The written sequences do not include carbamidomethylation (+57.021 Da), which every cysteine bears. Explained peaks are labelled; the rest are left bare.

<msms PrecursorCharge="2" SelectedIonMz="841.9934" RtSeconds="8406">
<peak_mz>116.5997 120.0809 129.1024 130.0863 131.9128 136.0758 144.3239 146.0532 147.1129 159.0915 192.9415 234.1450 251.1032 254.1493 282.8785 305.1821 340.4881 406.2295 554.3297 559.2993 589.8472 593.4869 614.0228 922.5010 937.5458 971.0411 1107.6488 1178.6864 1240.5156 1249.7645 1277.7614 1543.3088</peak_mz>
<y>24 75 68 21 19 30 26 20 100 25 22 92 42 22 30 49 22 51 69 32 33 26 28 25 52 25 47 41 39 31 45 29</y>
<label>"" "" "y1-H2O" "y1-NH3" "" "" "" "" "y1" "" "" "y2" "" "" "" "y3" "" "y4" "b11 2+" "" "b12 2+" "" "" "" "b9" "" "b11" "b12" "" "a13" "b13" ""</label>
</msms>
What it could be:
- TGPGLRELIVAAVTASK	high, 90%
Elemental formula: C74H131N21O23 | Backbone bonds with an ion: 7 of 16 | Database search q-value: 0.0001 | Observed mass: 1681.972 Da

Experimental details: Sample species: Sparus aurata. The peptides come from proteins digested with trypsin. Spectra from Q Exactive.